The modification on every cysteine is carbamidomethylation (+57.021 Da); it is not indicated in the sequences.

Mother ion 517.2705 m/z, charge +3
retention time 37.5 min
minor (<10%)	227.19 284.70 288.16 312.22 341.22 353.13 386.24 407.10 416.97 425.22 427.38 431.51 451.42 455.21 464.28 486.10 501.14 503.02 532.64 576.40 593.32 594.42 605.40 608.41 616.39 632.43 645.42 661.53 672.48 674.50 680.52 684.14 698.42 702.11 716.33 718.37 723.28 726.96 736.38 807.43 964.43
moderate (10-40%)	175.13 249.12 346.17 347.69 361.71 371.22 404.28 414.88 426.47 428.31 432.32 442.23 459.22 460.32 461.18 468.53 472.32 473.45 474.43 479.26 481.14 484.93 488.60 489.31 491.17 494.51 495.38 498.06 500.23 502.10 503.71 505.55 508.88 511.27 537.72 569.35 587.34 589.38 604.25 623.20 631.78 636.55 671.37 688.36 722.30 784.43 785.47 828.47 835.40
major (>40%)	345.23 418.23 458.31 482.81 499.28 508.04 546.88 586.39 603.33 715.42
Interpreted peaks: b10(2+) (546.88), y3 (345.23), b9(2+) (482.81), b11(2+) (603.33), y4 (458.31), y5 (586.39), b8(2+) (418.23), y6 (715.42), b7 (722.30), precursor-H2O(3+) (511.27), b7(2+) (361.71), b8 (835.40), b6 (623.20), y5+i (587.34), y7(2+) (414.88), y7 (828.47), y4+i (459.22), b13(2+) (688.36), y5-NH3 (569.35), y1 (175.13), y8(2+) (464.28), b7+i (723.28), y2 (288.16), b9 (964.43), y12(2+) or y6-NH3 (698.42), b6(2+) (312.22), y6+i (716.33), y13(2+) (726.96), b4 (407.10)
Peptide: PGDHSEVLEQLGLR
Est. probability: 99%
Could also be: none close
Elemental formula: C66H108N20O23 | Explained intensity: 45% | Precursor neutral mass: 1548.790 Da | Termini: one end was not made by the enzyme

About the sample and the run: Setup: Orbitrap Fusion ETD, CID. Fragment m/z values are accurate only to about 0.5. Sample: chemically synthesised peptides.